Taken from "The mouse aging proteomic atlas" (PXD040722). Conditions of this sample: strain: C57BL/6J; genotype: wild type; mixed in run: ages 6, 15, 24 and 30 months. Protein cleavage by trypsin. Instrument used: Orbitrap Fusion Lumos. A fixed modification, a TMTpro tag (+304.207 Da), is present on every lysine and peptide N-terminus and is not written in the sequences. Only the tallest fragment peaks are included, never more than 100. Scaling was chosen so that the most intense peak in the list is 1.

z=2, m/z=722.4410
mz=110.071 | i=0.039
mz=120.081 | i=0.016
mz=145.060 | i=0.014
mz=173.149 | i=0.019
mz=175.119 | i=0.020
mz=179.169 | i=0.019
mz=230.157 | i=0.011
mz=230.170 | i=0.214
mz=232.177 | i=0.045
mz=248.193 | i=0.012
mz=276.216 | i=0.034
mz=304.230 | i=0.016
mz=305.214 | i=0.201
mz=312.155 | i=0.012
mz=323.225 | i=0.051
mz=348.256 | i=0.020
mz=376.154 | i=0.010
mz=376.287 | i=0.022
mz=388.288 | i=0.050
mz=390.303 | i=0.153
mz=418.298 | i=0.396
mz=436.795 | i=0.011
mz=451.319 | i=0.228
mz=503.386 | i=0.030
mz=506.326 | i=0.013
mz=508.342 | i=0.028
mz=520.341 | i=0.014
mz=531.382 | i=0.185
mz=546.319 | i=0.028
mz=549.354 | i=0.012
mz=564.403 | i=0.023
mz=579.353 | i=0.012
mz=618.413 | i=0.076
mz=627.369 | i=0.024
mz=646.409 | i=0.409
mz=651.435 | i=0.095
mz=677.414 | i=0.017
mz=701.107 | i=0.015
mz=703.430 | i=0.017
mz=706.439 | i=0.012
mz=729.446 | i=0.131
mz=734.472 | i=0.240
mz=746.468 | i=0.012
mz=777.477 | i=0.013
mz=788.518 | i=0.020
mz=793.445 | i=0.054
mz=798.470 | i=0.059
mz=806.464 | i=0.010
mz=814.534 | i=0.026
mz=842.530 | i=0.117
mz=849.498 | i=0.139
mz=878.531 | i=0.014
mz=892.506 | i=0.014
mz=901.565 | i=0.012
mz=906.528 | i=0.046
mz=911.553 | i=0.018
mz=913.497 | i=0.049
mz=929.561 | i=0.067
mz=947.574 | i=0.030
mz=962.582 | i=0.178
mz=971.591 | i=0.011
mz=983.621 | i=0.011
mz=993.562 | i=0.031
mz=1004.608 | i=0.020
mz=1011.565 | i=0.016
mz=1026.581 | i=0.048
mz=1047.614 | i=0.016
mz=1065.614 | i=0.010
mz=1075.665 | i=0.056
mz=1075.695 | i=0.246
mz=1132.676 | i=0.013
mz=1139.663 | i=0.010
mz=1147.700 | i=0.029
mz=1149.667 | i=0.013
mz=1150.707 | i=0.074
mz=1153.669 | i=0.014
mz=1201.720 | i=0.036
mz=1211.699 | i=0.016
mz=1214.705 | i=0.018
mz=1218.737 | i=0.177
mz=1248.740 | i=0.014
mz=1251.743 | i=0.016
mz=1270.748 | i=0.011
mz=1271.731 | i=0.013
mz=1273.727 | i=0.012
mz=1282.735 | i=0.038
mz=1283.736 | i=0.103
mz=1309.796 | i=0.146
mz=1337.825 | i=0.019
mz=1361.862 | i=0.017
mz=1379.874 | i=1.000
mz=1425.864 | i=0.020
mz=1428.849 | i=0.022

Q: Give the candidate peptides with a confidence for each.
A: LLDM[Oxidation]LSK
Posterior probability: 99%
Next best: none

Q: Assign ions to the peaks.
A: y1 (451.32), y3 (651.44), y4 (798.47), y5 (913.50), y6 (1026.58), b1 (418.30), b2 (531.38), b3 (646.41), b4 (793.45), b5 (906.53), b6 (993.56), y2-H2O (520.34), y4-CH4SO (734.47), y5-CH4SO (849.50), y6-CH4SO (962.58), b4-CH4SO (729.45), b5-CH4SO (842.53), b6-CH4SO (929.56), a1 (390.30), a2 (503.39), a3 (618.41), a5 (878.53), int(LDM[Oxidation]) (376.15), cleaved tag (305.21)

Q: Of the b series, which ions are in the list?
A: b1, b2, b3, b4, b5 and b6.

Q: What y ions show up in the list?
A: y1, y3, y4, y5 and y6.